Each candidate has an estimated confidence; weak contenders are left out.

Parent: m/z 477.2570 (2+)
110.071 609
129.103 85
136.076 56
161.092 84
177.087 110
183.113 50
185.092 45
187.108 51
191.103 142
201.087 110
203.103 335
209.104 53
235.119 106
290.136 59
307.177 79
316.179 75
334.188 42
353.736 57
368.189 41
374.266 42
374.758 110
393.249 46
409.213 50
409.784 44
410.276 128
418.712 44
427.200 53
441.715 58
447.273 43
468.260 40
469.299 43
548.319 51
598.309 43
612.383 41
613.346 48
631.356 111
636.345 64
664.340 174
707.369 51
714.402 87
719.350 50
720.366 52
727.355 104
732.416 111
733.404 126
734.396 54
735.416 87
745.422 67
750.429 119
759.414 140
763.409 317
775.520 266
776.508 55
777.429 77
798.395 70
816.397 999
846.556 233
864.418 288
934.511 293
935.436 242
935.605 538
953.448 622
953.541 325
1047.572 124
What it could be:
1. HPVITTQSA	99%
Error: +1.7 ppm | Backbone bonds with an ion: 5 of 8 | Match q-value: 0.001 | Measured neutral mass: 952.499 Da | Order not fixed by the main ion series: H1-P2, T6-Q7, S8-A9
Explained peaks: immonium H at 110.071 | y2 at 177.087 | b2 at 235.119 | b3-18 at 316.179 | b3 at 334.188 | b4 at 447.273 | b5 at 548.319 | b6-18 at 631.356 | b7-18 at 759.414 | b7 at 777.429

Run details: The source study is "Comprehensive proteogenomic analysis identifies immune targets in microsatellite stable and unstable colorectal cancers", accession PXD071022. Source species: Homo sapiens. The peptides were not produced by a protease digestion step. Instrument | Orbitrap Ascend.